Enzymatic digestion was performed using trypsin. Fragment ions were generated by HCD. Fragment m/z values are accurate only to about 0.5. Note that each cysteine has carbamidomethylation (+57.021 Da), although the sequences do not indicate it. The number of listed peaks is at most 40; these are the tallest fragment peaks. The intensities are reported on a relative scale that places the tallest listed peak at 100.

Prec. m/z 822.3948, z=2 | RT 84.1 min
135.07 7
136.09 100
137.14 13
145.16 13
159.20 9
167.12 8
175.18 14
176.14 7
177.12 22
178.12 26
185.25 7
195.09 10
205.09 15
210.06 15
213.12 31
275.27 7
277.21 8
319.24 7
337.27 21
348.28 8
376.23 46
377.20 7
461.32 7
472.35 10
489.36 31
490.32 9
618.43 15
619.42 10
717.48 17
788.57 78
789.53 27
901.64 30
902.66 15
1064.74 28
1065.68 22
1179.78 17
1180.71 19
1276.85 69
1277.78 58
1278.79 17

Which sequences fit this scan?
GFYPDYIAVEWQR
Chance of being right: 0.99

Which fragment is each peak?
| m/z | ion |
|---|---|
| 136.09 | Imm-Y |
| 788.57 | y6+ |
| 1276.85 | y10+ |
| 1277.78 | y10+ isotope |
| 489.36 | y3+ |
| 901.64 | y7+ |
| 1064.74 | y8+ |
| 789.53 | y6+ isotope |
| 1065.68 | y8+ isotope |
| 177.12 | a2+ |
| 717.48 | y5+ |
| 1179.78 | y9+ |
| 902.66 | y7+ isotope |
| 618.43 | y4+ |
| 205.09 | b2+ |
| 175.18 | y1+ |
| 472.35 | y3-NH3+ |
| 490.32 | y3+ isotope |
| 159.20 | Imm-W |

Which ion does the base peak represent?
mz=136.09; ion=Imm-Y; description=the immonium ion of tyrosine